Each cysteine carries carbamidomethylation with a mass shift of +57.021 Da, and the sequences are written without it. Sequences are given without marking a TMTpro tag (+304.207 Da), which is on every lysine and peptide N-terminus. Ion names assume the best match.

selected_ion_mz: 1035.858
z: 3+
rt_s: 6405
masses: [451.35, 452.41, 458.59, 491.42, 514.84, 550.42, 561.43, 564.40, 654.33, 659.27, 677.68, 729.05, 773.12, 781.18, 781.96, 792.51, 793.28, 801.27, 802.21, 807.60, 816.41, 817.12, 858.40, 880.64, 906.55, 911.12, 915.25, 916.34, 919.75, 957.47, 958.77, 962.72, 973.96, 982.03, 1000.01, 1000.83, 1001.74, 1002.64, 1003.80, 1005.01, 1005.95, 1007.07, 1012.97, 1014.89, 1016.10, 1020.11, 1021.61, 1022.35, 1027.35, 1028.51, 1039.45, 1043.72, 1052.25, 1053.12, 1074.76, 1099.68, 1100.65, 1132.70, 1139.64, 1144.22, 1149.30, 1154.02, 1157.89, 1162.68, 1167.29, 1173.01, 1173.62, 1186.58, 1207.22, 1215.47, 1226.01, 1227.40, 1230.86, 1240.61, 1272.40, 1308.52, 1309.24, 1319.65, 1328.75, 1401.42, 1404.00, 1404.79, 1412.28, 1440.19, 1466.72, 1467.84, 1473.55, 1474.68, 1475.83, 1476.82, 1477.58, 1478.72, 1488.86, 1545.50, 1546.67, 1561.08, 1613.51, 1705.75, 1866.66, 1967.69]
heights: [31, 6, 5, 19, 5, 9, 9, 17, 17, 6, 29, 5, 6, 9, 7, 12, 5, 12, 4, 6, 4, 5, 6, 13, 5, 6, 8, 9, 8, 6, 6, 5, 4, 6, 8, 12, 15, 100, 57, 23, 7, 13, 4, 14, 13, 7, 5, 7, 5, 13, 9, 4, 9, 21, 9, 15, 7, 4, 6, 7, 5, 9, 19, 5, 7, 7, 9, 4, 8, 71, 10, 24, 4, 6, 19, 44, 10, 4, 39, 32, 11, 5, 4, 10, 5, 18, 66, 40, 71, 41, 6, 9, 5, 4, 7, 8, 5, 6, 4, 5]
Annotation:
451.35: y1
452.41: y1 M+1
491.42: b1
550.42: b7^2+
564.40: y2
654.33: b2
677.68: y3
729.05: b11-18^2+
781.18: y10^2+
792.51: y4
816.41: y11^2+
858.40: b4
880.64: y13^2+
1002.64: y6
1003.80: y6 M+1
1028.51: b6
1039.45: y16^2+
1099.68: b7
1100.65: b7 M+1
1139.64: y7
1144.22: y19-18^2+
1157.89: b18^2+
1186.58: b8
1215.47: b19^2+
1308.52: y21^2+
1705.75: b13
Best candidate: WYFGGLASCGAACCTHPLDLLK (99%)
Explained intensity: 39% | Bonds covered: 16 of 21 | Species: Homo sapiens

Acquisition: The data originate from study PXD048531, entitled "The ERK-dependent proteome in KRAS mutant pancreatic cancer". Species sampled: Homo sapiens. The study maps ERK-dependent protein and phosphosite changes in KRAS mutant pancreatic cancer cell lines treated with the selective ERK1/2 inhibitor SCH772984 or DMSO for 1 and 24 h. Each cell line forms one TMTpro 16-plex set (quadruplicates per condition and time), fractionated by high-pH reversed phase and analysed for global proteome and Fe-NTA/TiO2-enriched phosphoproteome. Sample conditions: material: cultured cells; health: pancreatic ductal adenocarcinoma (KRAS mutant); extract: total peptides (global proteome); multiplexed conditions: SCH772984 1 uM vs vehicle (DMSO), 1 h and 24 h; fraction: 8. The proteins underwent trypsin digestion. Instrument: Orbitrap Fusion Lumos; fragmentation: CID. MS2 resolution: low (0.5 m/z tolerance).